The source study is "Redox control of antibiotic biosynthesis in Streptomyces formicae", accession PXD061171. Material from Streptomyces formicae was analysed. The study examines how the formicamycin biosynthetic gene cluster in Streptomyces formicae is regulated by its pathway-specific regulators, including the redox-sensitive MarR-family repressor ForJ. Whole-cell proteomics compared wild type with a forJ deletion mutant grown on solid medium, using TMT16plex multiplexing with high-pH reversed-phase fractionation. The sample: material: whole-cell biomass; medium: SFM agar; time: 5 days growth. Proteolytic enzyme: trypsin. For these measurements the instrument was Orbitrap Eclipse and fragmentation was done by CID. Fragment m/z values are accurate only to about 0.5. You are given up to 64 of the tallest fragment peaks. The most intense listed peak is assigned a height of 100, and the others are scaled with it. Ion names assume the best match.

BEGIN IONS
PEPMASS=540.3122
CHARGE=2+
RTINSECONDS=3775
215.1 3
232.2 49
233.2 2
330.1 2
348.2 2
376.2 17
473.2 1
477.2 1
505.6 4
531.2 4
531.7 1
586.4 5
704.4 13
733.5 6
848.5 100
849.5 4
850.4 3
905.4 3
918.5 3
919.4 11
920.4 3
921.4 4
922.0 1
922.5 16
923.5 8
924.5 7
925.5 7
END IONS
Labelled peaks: 232.2 (y2) | 704.4 (y6) | 376.2 (b1) | 586.4 (b3) | 733.5 (b4) | 848.5 (b5) | 905.4 (b6) | 215.1 (y2-NH3) | 477.2 (y4-NH3) | 348.2 (a1) | 531.2 (p-H2O++) | 849.5 (b5 M+1)
Likeliest peptide: [TMTpro]-APLFDGR
Confidence: 80%
Runners-up: [TMTpro]-APIFDGR 20%
I/L variants: identical fragment masses.